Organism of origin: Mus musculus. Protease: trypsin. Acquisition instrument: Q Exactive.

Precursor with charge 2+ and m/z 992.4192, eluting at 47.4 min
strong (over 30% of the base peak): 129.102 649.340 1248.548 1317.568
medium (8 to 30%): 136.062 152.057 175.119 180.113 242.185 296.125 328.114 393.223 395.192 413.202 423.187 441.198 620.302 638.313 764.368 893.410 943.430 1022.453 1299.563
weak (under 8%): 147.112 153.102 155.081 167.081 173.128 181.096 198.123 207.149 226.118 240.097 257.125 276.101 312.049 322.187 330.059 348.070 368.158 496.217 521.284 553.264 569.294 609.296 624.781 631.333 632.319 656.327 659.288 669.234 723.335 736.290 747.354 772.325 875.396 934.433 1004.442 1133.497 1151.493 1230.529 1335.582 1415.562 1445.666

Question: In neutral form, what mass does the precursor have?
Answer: 1982.824 Da, i.e. (m/z − 1.00728) × 2.

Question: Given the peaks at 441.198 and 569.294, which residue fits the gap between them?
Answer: That is a gap of 128.096, so it matches lysine (K) (residue mass 128.095).

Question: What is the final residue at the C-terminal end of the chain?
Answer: That is arginine (R).

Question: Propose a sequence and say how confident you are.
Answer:
  [Gln->pyro-Glu]-QESLKS[Phospho]PEEEDQQAFR (prob. 99%)

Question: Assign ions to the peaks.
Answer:
y1 175.119
internal-LK 242.185
internal-QQ 257.125
y2 322.187
b3 328.114
y3 393.223
a4 413.202
b4-H2O 423.187
b4 441.198
internal-SLKS[Phospho] 496.217
y4 521.284
b5 569.294
y10++ 624.781
y5-NH3 632.319
b6-H3PO4 638.313
y5 649.340
y11-H3PO4++ 659.288
y12-H3PO4++ 723.335
b6 736.290
y6 764.368
y12++ 772.325
y7-H2O 875.396
y7 893.410
precursor-H3PO4++ 943.430
y8-H2O 1004.442
y8 1022.453
y9 1151.493
y10-H2O 1230.529
y10 1248.548
y11-H3PO4 1317.568
y12-H3PO4 1445.666

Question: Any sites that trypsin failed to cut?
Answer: 1 altogether: after K5.

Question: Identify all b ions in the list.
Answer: b3, b4, b5 and b6.

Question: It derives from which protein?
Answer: Nestin (Nes, Q6P5H2), residues 726 to 741.

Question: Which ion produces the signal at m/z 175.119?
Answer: m/z 175.119 is y1: the last residue (R), charge 1+.